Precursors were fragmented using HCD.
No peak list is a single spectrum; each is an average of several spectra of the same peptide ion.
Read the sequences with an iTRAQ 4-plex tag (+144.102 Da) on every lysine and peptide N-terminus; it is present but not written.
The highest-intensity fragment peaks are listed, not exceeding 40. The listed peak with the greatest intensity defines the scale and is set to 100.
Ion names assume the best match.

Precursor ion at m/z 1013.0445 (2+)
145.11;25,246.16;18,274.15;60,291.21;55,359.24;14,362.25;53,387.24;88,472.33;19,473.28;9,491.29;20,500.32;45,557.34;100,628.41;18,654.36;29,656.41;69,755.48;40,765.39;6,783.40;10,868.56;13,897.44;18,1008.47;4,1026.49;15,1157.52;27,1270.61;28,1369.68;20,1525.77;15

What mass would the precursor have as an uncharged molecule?
2024.074 Da, from (m/z − 1.00728) × 2.

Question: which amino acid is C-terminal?
Lysine (K).

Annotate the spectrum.
| m/z | ion |
|---|---|
| 291.21 | y1+ |
| 362.25 | y2+ |
| 491.29 | y3+ |
| 654.36 | y4+ |
| 783.40 | y5+ |
| 897.44 | y6+ |
| 1026.49 | y7+ |
| 1157.52 | y8+ |
| 1270.61 | y9+ |
| 1369.68 | y10+ |
| 1525.77 | y12+ |
| 274.15 | b1+ |
| 387.24 | b2+ |
| 500.32 | b3+ |
| 557.34 | b4+ |
| 656.41 | b5+ |
| 755.48 | b6+ |
| 868.56 | b7+ |
| 473.28 | y3-H2O+ |
| 765.39 | y5-H2O+ |
| 1008.47 | y7-H2O+ |
| 246.16 | a1+ |
| 359.24 | a2+ |
| 472.33 | a3+ |
| 628.41 | a5+ |
| 145.11 | cleaved tag |

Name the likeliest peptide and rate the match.
ELIGVVIMENEYEAK
Est. probability: 99%
Alternative assignments: none

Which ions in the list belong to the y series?
y1, y2, y3, y4, y5, y6, y7, y8, y9, y10 and y12.

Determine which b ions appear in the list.
b1, b2, b3, b4, b5, b6 and b7.